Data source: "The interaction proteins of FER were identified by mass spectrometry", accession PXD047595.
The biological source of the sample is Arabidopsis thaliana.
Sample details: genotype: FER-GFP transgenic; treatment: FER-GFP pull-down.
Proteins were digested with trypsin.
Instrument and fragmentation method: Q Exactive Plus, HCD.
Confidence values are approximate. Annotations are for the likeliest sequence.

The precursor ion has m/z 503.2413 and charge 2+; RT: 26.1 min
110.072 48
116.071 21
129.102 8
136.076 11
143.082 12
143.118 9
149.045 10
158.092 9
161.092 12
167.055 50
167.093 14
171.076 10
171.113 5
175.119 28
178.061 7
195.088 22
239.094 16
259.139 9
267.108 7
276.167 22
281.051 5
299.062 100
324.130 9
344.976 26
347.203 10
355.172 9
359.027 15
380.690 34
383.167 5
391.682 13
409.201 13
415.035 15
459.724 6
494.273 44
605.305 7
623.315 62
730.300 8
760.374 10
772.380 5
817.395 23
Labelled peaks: 110.07 is Imm-H, 158.09 is y1-NH3, 161.09 is a2, 167.09 is GH-CO internal, 171.08 is b2-H2O, 175.12 is y1, 195.09 is GH internal, 259.14 is y2-NH3, 267.11 is HE internal, 276.17 is y2, 324.13 is GHE internal, 347.20 is y3, 355.17 is a4, 380.69 is y6++, 383.17 is b4, 409.20 is y7++, 459.72 is y8++, 494.27 is y4, 605.31 is y5-H2O, 623.32 is y5, 760.37 is y6, 817.40 is y7
Best hit: STGHEFATR
Probability correct: 99%
Modifications: none
Elemental formula: C42H64N14O15
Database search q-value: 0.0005
Neutral mass: 1004.468 Da
Order not shown by the fragments: none